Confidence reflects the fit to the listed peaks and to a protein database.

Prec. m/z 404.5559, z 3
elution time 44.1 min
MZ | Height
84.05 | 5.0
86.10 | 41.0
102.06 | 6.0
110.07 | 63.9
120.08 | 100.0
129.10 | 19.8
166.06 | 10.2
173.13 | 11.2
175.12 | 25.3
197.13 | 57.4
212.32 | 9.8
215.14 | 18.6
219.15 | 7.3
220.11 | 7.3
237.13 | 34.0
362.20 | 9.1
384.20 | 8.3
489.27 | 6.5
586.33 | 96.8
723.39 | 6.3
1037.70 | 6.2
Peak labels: 175.12: y(1), 586.33: y(5), 489.27: b(4), 723.39: b(6), 362.20: b(6)^2, 102.06: a(1), 215.14: a(2), 237.13: int(VH), 84.05: immonium E-18, 86.10: immonium L/I, 110.07: immonium H, 120.08: immonium F
Potential peptides:
- ELFVHPNTVR - 90%
Precursor mass error: +0.0 ppm | Bonds covered: 4 of 9 | Precursor neutral mass: 1210.646 Da

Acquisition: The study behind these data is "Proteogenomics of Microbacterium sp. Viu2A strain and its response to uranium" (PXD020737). The sample was sourced from Microbacterium sp. Sample details: strain: Viu2A. Protein cleavage by trypsin. The spectra were recorded on Q Exactive HF.